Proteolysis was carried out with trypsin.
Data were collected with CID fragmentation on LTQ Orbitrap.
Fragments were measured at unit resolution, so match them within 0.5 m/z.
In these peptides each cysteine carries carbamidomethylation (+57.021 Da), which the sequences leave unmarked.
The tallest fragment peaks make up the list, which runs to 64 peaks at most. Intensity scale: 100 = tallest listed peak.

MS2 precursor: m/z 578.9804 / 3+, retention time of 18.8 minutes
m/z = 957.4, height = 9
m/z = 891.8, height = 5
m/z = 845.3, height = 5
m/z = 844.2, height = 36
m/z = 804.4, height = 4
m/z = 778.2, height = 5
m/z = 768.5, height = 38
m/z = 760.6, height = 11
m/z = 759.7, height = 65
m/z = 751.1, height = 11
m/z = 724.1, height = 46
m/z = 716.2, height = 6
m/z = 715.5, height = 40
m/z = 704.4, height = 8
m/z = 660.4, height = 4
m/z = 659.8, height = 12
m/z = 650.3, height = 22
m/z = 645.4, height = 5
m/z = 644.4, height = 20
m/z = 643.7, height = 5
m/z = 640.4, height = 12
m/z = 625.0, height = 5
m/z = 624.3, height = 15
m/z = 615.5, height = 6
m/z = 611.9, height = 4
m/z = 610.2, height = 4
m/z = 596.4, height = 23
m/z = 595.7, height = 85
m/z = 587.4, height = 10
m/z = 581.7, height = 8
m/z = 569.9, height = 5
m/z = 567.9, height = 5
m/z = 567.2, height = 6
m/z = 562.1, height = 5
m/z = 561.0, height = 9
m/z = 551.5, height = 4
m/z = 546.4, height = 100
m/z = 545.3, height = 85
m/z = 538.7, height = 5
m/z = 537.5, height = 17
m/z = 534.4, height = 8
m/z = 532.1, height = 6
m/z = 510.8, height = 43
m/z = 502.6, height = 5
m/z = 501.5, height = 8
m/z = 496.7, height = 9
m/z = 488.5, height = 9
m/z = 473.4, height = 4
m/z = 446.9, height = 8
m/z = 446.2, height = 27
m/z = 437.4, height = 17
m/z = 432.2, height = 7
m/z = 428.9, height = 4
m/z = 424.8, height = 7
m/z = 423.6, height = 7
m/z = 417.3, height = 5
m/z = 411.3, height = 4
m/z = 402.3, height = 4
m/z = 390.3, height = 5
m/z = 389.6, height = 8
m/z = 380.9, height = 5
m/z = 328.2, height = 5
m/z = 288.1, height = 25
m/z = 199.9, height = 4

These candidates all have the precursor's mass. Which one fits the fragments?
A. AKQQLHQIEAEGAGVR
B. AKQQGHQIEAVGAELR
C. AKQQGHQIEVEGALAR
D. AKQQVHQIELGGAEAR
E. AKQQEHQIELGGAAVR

B - AKQQGHQIEAVGAELR.

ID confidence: 99%
Annotation: {"b10(2+)": 546.4, "y5": 545.3, "b11(2+)": 595.7, "b14(2+)": 724.1, "b9(2+)": 510.8, "y7": 715.5, "y14(2+)": 768.5, "y8": 844.2, "b8(2+)": 446.2, "y2": 288.1, "b6": 650.3, "y6": 644.4, "b8-18(2+)": 437.4, "b10-18(2+)": 537.5, "b12(2+)": 624.3, "y12(2+)": 640.4, "b13(2+)": 659.8, "y9": 957.4, "y4": 488.5, "b7(2+)": 389.6, "y13(2+)": 704.4, "y3": 417.3, "y6 M+1": 645.4, "y8 M+1": 845.3, "b3": 328.2, "y11(2+)": 611.9}